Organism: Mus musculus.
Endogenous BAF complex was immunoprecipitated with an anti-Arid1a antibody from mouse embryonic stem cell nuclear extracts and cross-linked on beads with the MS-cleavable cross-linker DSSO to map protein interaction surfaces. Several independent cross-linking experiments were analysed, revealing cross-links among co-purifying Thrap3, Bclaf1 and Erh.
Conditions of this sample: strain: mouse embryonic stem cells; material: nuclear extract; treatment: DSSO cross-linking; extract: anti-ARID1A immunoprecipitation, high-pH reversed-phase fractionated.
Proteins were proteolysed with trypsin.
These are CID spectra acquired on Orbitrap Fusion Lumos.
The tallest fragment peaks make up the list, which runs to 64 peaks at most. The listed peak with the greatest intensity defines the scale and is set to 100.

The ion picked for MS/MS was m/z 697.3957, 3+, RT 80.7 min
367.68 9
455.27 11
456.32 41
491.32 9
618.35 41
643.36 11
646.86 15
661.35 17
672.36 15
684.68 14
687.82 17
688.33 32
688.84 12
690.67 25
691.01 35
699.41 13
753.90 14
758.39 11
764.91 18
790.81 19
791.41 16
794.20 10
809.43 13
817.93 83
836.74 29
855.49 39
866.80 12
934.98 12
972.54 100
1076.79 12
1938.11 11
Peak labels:
y4	456.32
y6 +DQ	699.41
y8 +GV	855.49
b11²⁺	618.35
b12²⁺ +G	646.86
b14²⁺ +VD	753.90
b15²⁺ +Q	817.93
b18²⁺ +PIV	972.54
b15-NH3²⁺	809.43
Candidates:
- RVPAGNWVLIEGVDQPIVK - 90%
Theoretical neutral mass: 2089.1684 Da
Share of listed intensity explained: 50%
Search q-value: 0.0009
Protein: 116 kDa U5 small nuclear ribonucleoprotein component (Eftud2, O08810)
Residues: 542-560
Protein's organism: Mus musculus
Neutral mass: 2089.165 Da
Specificity: one end was not made by the enzyme
Stretches of unproven order: R1-E11, P16-V18